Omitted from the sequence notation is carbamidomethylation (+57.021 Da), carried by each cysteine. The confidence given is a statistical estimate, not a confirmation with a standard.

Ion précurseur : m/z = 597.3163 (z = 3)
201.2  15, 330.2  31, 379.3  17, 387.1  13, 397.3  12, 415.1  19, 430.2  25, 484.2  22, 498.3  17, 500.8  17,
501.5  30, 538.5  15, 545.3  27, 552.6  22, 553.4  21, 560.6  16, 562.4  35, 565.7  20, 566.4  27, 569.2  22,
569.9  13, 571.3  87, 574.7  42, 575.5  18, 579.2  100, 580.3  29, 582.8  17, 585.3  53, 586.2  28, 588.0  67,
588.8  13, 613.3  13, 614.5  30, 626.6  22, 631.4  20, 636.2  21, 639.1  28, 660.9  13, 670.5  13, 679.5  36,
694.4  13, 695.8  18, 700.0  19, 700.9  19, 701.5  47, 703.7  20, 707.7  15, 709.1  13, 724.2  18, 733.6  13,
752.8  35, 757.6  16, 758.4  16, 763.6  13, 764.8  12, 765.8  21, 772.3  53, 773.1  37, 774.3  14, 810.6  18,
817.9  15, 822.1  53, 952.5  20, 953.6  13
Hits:
* EGVFSEPASNASIAGLIK (99%)
Molecular formula: C79H128N20O27 | Calculated monoisotopic mass: 1788.9258 Da | Bond coverage: 9 of 17 | From protein: Threonine synthase (thrC, A0A0H3KG89) | Measured neutral mass: 1788.927 Da
Labelled peaks: 430.2 y4, 501.5 y5, 545.3 b11(2+), 571.3 y12(2+), 614.5 y6, 636.2 y13(2+) or b13-18(2+), 679.5 y14(2+), 701.5 y7, 752.8 y15(2+), 765.8 b16(2+), 772.3 y8

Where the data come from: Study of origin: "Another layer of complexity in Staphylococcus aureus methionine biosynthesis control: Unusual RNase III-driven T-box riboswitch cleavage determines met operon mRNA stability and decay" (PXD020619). The sample comes from Staphylococcus aureus subsp. aureus str. Newman. Proteins were subjected to digestion with trypsin. Fragmentation type: CID. Fragments were measured at unit resolution, so match them within 0.5 m/z.